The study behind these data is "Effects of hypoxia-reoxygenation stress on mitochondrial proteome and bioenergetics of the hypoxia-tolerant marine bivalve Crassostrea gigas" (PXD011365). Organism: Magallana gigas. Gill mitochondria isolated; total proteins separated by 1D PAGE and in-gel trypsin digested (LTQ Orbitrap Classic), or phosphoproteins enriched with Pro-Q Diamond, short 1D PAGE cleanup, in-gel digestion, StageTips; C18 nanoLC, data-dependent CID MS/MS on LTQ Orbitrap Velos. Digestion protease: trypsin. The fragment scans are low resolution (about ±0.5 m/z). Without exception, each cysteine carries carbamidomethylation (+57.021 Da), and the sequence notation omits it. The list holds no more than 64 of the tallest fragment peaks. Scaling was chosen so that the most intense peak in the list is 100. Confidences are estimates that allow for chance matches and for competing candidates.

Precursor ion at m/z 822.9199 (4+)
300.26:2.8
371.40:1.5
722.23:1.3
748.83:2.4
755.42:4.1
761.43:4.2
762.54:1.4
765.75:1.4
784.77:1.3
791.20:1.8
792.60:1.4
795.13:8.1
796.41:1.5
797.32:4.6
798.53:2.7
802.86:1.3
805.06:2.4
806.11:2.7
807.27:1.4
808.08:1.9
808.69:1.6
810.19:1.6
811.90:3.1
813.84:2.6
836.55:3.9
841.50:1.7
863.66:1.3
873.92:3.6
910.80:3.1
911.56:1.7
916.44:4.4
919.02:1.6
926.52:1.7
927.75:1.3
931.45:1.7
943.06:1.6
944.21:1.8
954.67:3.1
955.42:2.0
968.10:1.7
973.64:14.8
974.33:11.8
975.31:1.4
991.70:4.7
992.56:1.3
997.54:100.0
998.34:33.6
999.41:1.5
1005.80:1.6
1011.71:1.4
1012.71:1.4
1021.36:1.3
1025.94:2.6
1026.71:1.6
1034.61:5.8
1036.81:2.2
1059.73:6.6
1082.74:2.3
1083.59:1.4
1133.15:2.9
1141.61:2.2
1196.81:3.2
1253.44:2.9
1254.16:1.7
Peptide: LWAGDQILEVNYEDLKDATHDYAIQVLR, probability 99%
Modified residues: none | Formula: C148H226N38O47 | Precursor mass error: +1.3 ppm | Backbone bonds with an ion: 7 of 27 | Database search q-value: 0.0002 | Neutral mass: 3287.650 Da
Assignments:
ion	m/z
b2	300.26
y23+++	916.44
y24+++	954.67
y25+++	973.64
y26+++	997.54
y18++	1082.74
y20++	1196.81
y21++	1253.44